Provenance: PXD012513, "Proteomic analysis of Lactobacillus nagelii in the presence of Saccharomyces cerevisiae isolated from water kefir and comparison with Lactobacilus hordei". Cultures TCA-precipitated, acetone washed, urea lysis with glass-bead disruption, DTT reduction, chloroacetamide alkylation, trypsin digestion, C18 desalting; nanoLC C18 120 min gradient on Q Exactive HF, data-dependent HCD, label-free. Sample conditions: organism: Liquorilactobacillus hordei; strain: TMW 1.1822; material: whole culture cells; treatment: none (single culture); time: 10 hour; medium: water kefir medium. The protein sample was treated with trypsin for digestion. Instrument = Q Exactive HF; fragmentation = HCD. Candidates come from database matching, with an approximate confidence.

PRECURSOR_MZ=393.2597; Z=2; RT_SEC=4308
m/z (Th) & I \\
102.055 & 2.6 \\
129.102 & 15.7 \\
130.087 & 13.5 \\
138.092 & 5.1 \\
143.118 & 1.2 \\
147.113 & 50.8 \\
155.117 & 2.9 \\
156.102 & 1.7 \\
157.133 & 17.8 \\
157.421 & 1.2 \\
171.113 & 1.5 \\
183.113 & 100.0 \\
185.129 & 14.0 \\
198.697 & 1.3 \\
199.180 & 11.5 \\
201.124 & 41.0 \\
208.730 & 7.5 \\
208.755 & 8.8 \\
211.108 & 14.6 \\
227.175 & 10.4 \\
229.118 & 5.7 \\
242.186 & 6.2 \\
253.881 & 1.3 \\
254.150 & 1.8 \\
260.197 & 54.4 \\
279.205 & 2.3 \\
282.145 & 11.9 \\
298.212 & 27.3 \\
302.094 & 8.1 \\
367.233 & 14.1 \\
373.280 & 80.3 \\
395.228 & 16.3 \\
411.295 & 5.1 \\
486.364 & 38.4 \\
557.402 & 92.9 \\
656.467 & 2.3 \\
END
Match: EVALLLK
How sure: 0.65
Other candidates: EVALLIK, probability 0.35
These differ only by I and L, which have the same mass.
Assigned peaks under the best match: 557.40: y5, 373.28: y3, 260.20: y2, 147.11: y1, 201.12: a2, 486.36: y4, 298.21: int ALL, 157.13: int AL-CO, 395.23: b4-H2O, 129.10: y1-H2O, 211.11: b2-H2O, 185.13: int AL, 130.09: y1-NH3, 282.15: b3-H2O, 199.18: int LL-CO, 227.18: int LL, 242.19: y2-H2O, 229.12: b2, 411.30: int ALLL, 102.06: a1, 656.47: y6, 279.21: y5 2+, 171.11: int VA, 143.12: int VA-CO